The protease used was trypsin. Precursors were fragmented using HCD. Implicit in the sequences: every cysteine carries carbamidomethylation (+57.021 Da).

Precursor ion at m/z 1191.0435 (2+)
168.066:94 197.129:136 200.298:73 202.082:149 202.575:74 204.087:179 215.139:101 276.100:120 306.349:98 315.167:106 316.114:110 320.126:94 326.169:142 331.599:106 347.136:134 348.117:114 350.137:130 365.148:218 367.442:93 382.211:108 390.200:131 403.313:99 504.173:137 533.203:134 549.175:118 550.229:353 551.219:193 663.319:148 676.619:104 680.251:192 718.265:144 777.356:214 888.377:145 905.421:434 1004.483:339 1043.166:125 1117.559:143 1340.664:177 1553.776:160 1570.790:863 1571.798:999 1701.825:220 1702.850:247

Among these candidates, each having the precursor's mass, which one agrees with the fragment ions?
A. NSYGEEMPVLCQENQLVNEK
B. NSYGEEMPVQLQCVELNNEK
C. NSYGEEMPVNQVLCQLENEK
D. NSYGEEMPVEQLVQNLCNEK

Chosen: D (NSYGEEMPVEQLVQNLCNEK).

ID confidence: secure
Peak assignments: internal PV (197.129), b2 (202.082), internal GEE (316.114), internal PVE (326.169), b3-18 (347.136), b3-17 (348.117), internal YGE (350.137), b3 (365.148), y3 (390.200), b5-18 (533.203), y4 (550.229), b5 (551.219), y5 (663.319), b6 (680.251), y6 (777.356), y7-17 (888.377), y7 (905.421), y8 (1004.483), y9 (1117.559), y13-17 (1553.776), y13 (1570.790), y13 iso1 (1571.798), y14 (1701.825)